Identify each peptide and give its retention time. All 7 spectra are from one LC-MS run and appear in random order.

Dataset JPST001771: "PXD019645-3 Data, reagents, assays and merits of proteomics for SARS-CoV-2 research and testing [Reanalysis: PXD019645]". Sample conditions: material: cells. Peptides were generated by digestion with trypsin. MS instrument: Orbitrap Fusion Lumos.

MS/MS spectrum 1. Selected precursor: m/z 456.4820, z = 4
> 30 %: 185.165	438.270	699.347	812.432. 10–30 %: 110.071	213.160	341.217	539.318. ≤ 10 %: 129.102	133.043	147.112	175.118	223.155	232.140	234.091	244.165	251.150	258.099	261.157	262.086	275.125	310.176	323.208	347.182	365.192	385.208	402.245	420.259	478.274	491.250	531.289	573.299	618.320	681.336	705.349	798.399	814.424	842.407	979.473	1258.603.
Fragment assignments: 175.12 = y1 | 232.14 = y2 | 402.25 = y4 | 531.29 = y5 | 618.32 = y6 | 705.35 = y7 | 842.41 = y8 | 979.47 = y9 | 1258.60 = y12 | 251.15 = b2 | 365.19 = b3 | 478.27 = b4 | 491.25 = b9++ | 347.18 = b3-H2O | 223.16 = a2 | 110.07 = imm H
Match: HLNLSAAHHHSSEGLGR
Est. probability: 99%
Elution time: 4.6 minutes

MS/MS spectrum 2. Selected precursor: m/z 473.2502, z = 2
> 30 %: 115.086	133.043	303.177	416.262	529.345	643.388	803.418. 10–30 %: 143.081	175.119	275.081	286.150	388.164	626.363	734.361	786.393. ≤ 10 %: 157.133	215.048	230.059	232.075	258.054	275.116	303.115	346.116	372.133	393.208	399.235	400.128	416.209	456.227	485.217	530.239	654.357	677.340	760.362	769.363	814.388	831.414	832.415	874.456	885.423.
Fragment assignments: 175.12 = y1 | 303.18 = y2 | 416.26 = y3 | 529.35 = y4 | 643.39 = y5 | 803.42 = y6 | 874.46 = y7 | 143.08 = b2 | 303.12 = b3 | 530.24 = b5 | 286.15 = y2-NH3 | 399.24 = y3-NH3 | 626.36 = y5-NH3 | 786.39 = y6-NH3 | 400.13 = b4-NH3 | 115.09 = a2 | 275.12 = a3 | 232.08 = internal-AC(cam) | 275.08 = internal-C(cam)N | 346.12 = internal-AC(cam)N | 388.16 = internal-C(cam)NL | 133.04 = imm C(cam)
Match: AAC(cam)NLLQR
Est. probability: 99%
Elution time: 6.0 minutes

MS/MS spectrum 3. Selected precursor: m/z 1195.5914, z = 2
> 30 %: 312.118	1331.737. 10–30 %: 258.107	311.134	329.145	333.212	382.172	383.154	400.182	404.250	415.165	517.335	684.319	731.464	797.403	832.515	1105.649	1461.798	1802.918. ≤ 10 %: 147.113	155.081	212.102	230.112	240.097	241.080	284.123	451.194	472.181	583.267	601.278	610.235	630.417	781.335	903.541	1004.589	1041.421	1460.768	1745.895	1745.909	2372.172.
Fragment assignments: 147.11 = y1 | 333.21 = y3 | 404.25 = y4 | 517.34 = y5 | 630.42 = y6 | 731.46 = y7 | 832.52 = y8 | 903.54 = y9 | 1004.59 = y10 | 1105.65 = y11 | 1331.74 = y13 | 1460.77 = y14 | 1745.90 = y17 | 1802.92 = y18 | 258.11 = b2 | 329.15 = b3 | 400.18 = b4 | 240.10 = b2-H2O | 241.08 = b2-NH3 | 311.13 = b3-H2O | 312.12 = b3-NH3 | 382.17 = b4-H2O | 383.15 = b4-NH3 | 1041.42 = b11-H2O | 230.11 = a2 | 155.08 = internal-GP | 212.10 = internal-GPG | 415.17 = internal-PGME | 601.28 = internal-PETTAT
Match: QEAASTGPGMEPETTATTILASVK
Est. probability: 99%
Elution time: 13.4 minutes

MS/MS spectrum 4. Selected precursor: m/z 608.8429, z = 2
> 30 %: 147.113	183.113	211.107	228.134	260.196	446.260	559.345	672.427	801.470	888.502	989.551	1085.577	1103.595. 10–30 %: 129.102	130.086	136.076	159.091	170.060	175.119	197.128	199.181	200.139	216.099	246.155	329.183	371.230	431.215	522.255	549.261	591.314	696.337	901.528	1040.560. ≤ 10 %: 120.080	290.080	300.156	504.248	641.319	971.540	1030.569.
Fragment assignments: 147.11 = y1 | 260.20 = y2 | 446.26 = y4 | 559.35 = y5 | 672.43 = y6 | 801.47 = y7 | 888.50 = y8 | 989.55 = y9 | 1103.60 = y10 | 228.13 = b2 | 329.18 = b3 | 129.10 = y1-H2O | 130.09 = y1-NH3 | 371.23 = y3-H2O | 971.54 = y9-H2O | 1085.58 = y10-H2O | 211.11 = b2-NH3 | 641.32 = b6-NH3 | 200.14 = a2 | 216.10 = internal-NT | 300.16 = internal-LGE | 431.22 = internal-TSEL
Match: LNTSELLGEIK
Est. probability: 99%
Elution time: 11.9 minutes

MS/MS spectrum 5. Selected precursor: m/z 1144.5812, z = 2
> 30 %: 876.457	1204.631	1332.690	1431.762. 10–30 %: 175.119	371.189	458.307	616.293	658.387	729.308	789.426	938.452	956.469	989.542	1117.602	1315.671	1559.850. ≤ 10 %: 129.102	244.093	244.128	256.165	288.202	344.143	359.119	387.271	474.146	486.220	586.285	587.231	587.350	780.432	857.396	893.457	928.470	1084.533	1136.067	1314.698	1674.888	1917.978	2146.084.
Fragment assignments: 175.12 = y1 | 288.20 = y2 | 387.27 = y3 | 458.31 = y4 | 587.35 = y5 | 658.39 = y6 | 789.43 = y7 | 876.46 = y8 | 989.54 = y9 | 1117.60 = y10 | 1204.63 = y11 | 1332.69 = y12 | 1431.76 = y13 | 1559.85 = y14 | 780.43 = y14++ | 1674.89 = y15 | 1917.98 = y17 | 2146.08 = y19 | 256.17 = b3 | 371.19 = b4 | 486.22 = b5 | 729.31 = b7 | 857.40 = b8 | 956.47 = b9 | 1084.53 = b10 | 586.29 = b11++ | 1314.70 = y12-H2O | 1315.67 = y12-NH3 | 893.46 = y16-NH3++ | 938.45 = b9-H2O | 928.47 = a9 | 1136.07 = parent-NH3++ | 244.09 = internal-DQ | 244.13 = internal-DK | 344.14 = internal-LDD | 359.12 = internal-DDQ | 474.15 = internal-DDQD
Match: AALDDQDKVQSQLSMAEAVLR
Est. probability: 99%
Elution time: 12.9 minutes

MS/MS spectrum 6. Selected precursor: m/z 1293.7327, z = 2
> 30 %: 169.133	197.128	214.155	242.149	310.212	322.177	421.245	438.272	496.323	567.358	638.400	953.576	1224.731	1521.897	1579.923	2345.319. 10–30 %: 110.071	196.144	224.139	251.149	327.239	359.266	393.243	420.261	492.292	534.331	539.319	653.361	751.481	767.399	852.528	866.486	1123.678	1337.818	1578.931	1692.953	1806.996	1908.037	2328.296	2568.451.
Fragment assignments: 359.27 = y3 | 496.32 = y4 | 567.36 = y5 | 638.40 = y6 | 751.48 = y7 | 852.53 = y8 | 953.58 = y9 | 1123.68 = y11 | 1224.73 = y12 | 1337.82 = y13 | 1521.90 = y15 | 1578.93 = y16 | 1692.95 = y17 | 1807.00 = y18 | 1908.04 = y19 | 2345.32 = y23 | 242.15 = b2 | 438.27 = b4 | 2328.30 = y23-NH3 | 224.14 = b2-H2O | 322.18 = b3-NH3 | 420.26 = b4-H2O | 421.25 = b4-NH3 | 534.33 = b5-NH3 | 214.16 = a2 | 169.13 = internal-PV-CO | 197.13 = internal-PV | 251.15 = internal-HL | 310.21 = internal-IPV | 539.32 = internal-PVLQT | 653.36 = internal-PVLQTN | 110.07 = imm H | 1579.92 = y16 13C
Match: QIPVLQTNNGPSLTGLTTIAAHLVK
Est. probability: 99%
Elution time: 15.8 minutes

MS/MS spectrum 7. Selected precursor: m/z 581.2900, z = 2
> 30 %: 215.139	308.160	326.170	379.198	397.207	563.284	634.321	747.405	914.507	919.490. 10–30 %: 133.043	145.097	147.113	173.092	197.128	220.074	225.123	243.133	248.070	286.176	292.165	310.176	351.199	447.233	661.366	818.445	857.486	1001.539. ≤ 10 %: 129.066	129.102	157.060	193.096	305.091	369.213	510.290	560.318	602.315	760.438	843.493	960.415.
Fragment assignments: 147.11 = y1 | 310.18 = y2 | 447.23 = y3 | 560.32 = y4 | 661.37 = y5 | 760.44 = y6 | 857.49 = y7 | 914.51 = y8 | 1001.54 = y9 | 248.07 = b2 | 305.09 = b3 | 129.10 = y1-H2O | 292.17 = y2-H2O | 133.04 = a1 | 220.07 = a2
Match: C(cam)SGPVTLHYK
Est. probability: 99%
Elution time: 5.2 minutes